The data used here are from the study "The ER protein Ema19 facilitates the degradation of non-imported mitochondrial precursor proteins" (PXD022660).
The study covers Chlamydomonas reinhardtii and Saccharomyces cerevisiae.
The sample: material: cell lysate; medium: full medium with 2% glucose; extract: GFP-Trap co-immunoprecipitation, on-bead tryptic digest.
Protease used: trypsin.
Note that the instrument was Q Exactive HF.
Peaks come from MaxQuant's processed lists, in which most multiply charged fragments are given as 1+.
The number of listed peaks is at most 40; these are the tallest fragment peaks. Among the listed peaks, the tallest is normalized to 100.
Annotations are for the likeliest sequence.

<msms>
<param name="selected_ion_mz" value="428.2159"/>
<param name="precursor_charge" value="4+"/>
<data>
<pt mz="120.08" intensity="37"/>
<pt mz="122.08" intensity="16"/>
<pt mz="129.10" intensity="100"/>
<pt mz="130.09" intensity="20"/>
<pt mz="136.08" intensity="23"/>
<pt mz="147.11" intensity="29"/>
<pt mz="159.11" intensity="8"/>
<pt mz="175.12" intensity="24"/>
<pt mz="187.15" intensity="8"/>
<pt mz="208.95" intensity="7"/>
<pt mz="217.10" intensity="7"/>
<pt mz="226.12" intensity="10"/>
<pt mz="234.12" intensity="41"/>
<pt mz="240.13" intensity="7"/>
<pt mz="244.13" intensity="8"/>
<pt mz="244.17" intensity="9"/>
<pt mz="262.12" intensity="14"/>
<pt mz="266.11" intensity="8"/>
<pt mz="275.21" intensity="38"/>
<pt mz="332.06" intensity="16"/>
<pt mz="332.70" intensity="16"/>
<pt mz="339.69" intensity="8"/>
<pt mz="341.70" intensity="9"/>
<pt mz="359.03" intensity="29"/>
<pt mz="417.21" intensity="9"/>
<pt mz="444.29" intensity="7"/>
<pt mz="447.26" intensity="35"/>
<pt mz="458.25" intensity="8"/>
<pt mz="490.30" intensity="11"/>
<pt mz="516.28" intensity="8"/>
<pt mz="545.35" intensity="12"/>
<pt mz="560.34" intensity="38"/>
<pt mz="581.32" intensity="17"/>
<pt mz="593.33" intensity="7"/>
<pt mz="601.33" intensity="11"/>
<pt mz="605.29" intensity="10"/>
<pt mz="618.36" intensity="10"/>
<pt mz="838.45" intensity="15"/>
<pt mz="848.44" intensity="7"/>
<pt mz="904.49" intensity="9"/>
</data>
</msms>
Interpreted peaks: 147.11 y1 +K, 275.21 y2 +K, 490.30 y4 +NT, 618.36 y5 +Q, 129.10 y1-H2O, 130.09 y1-NH3, 601.33 y5-NH3, 458.25 y8-H2O^2, 120.08 Imm-F
Shortlist: {"NGTNFDKESVQNTKK": "90%"}
Modifications: none
Mass error: -2.1 ppm
Share of listed intensity explained: 37%
Cleavages seen: 4 of 14
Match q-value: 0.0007
Species: Saccharomyces cerevisiae